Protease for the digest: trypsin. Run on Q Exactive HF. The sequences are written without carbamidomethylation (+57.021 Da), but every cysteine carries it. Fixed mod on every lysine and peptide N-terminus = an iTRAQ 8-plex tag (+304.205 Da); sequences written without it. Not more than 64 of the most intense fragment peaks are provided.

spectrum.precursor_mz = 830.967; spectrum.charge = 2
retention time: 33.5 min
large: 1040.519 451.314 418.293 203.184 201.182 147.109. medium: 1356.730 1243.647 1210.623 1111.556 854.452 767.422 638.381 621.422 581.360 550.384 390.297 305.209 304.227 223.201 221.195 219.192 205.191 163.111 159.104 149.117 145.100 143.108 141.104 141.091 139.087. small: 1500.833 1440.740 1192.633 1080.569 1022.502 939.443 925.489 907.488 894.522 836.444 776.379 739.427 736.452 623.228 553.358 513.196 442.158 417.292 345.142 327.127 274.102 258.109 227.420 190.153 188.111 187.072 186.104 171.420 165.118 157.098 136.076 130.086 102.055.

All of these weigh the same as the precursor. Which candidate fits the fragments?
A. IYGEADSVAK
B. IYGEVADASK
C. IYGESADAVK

C = IYGESADAVK. Ion types: b and y; matched: 11 for A, 9 for B and 16 for C.

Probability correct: 0.99
Labelled peaks: 451.314 = y1; 550.384 = y2; 621.422 = y3; 736.452 = y4; 894.522 = y6; 1080.569 = y8; 1243.647 = y9; 418.293 = b1; 581.360 = b2; 638.381 = b3; 767.422 = b4; 854.452 = b5; 925.489 = b6; 1040.519 = b7; 1111.556 = b8; 1210.623 = b9; 836.444 = b5-H2O; 907.488 = b6-H2O; 1022.502 = b7-H2O; 390.297 = a1; 553.358 = a2; 739.427 = a4; 187.072 = internal GE; 258.109 = internal ADA; 274.102 = internal GES; 345.142 = internal GESA; 102.055 = imm(E); 136.076 = imm(Y)